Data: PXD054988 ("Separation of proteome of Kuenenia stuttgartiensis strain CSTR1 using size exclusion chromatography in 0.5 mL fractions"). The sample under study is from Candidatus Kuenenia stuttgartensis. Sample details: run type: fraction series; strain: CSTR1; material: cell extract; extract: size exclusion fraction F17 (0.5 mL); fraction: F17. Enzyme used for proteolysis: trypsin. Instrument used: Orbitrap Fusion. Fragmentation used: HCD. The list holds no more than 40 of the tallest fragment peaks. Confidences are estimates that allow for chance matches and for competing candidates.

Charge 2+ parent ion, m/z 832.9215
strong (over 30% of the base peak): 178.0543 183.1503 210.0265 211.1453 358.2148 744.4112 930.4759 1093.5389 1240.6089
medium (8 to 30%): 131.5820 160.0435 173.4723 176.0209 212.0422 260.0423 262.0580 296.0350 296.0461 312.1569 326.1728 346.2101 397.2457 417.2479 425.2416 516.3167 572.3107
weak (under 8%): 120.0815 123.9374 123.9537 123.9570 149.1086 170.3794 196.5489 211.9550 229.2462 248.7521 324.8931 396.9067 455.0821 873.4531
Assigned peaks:
y3 +AQK 346.2101
y4 +A 417.2479
y5 +V 516.3167
y7 +PM 744.4112
y8 +E 873.4531
y9 +G 930.4759
y10 +Y 1093.5389
y11 +F 1240.6089
b3 +VDP 312.1569
b4 +I 425.2416
b5 +F 572.3107
a4 397.2457
int. DPI 326.1728
int. PIF 358.2148
immonium F 120.0815
First choice: VDPIFYGEPMVAAQK
Reliability: almost certain
Calculated mass: 1663.8280 Da
Neutral mass: 1663.828 Da